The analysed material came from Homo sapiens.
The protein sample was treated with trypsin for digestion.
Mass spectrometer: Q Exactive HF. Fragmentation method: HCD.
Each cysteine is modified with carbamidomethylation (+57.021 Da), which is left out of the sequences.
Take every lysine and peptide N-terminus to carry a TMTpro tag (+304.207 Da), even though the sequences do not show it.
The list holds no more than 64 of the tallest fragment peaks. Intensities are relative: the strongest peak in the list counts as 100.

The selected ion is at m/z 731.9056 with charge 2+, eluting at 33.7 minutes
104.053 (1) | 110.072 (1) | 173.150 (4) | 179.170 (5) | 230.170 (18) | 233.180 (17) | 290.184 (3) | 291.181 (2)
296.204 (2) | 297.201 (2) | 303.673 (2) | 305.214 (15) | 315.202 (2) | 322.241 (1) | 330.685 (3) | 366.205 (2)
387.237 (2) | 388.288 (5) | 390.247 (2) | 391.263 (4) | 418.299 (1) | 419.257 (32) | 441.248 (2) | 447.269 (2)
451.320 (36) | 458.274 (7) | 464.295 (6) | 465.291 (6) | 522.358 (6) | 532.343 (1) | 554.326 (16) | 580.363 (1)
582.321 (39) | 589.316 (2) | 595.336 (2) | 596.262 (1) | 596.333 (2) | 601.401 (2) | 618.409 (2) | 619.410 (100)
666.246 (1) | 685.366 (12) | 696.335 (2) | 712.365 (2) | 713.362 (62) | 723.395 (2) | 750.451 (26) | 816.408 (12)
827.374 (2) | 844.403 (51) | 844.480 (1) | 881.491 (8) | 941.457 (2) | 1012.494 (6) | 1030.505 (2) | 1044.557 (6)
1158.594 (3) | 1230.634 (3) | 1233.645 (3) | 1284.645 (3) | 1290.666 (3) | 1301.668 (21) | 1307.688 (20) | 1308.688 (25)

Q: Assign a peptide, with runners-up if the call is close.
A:
* NYMMPAK, probability 99%

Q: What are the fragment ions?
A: imm. M (104.053), tag ion (305.214), a1 (391.263), b1 (419.257), y5^2 (441.248), y1 (451.320), y2 (522.358), a2 (554.326), b2 (582.321), y3-H2O (601.401), y3 (619.410), a3 (685.366), b3-NH3 (696.335), b3 (713.362), parent-NH3^2 (723.395), y4 (750.451), a4 (816.408), b4-NH3 (827.374), b4 (844.403), y5 (881.491), b5 (941.457), b6 (1012.494), y6 (1044.557)

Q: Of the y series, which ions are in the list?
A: y1, y2, y3, y4, y5 and y6.

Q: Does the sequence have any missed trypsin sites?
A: None were missed.